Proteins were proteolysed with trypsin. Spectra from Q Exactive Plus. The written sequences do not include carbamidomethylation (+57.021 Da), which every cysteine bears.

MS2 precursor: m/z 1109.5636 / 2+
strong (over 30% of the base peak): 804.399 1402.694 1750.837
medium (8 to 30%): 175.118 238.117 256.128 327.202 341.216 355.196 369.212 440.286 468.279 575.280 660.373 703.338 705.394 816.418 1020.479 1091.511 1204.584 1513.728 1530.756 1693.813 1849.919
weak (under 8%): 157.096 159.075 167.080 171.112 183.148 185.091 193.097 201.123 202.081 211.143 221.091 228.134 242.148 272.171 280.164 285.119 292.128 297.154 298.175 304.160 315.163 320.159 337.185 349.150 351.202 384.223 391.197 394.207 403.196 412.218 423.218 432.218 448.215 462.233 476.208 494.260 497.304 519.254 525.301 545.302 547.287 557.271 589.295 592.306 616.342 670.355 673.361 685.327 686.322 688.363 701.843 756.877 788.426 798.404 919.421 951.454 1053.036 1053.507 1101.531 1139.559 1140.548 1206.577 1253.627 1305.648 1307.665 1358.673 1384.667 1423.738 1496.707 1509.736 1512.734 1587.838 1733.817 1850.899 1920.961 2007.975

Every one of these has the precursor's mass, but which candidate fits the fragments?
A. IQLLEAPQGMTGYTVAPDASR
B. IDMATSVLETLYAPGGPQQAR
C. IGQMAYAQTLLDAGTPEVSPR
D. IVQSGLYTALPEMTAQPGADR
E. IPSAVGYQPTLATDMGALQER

It's E: IPSAVGYQPTLATDMGALQER.

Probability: 0.99
Peak assignments: 175.12 y1, 304.16 y2, 432.22 y3, 545.30 y4, 616.34 y5, 673.36 y6, 804.40 y7, 919.42 y8, 1020.48 y9, 1091.51 y10, 1204.58 y11, 1305.65 y12, 1402.69 y13, 1530.76 y14, 1693.81 y15, 1750.84 y16, 1849.92 y17, 2007.98 y19, 211.14 b2, 298.18 b3, 369.21 b4, 468.28 b5, 525.30 b6, 688.36 b7, 816.42 b8, 1512.73 y14-H2O, 1513.73 y14-NH3, 756.88 y14-H2O^2+, 1733.82 y16-NH3, 280.16 b3-H2O, 351.20 b4-H2O, 670.36 b7-H2O, 798.40 b8-H2O, 183.15 a2, 341.22 a4, 440.29 a5, 497.30 a6, 660.37 a7, 788.43 a8, 157.10 int VG, 159.08 int SA, 167.08 int PS-H2O, 171.11 int AV, 185.09 int PS, 193.10 int GY-CO, 221.09 int GY, 228.13 int AVG, 238.12 int PSA-H2O, 242.15 int LQ, 256.13 int PSA, 292.13 int YQ, 315.16 int SAVG, 320.16 int VGY, 349.15 int GYQ, 355.20 int PSAV, 391.20 int AVGY, 412.22 int PSAVG, 448.22 int VGYQ, 575.28 int PSAVGY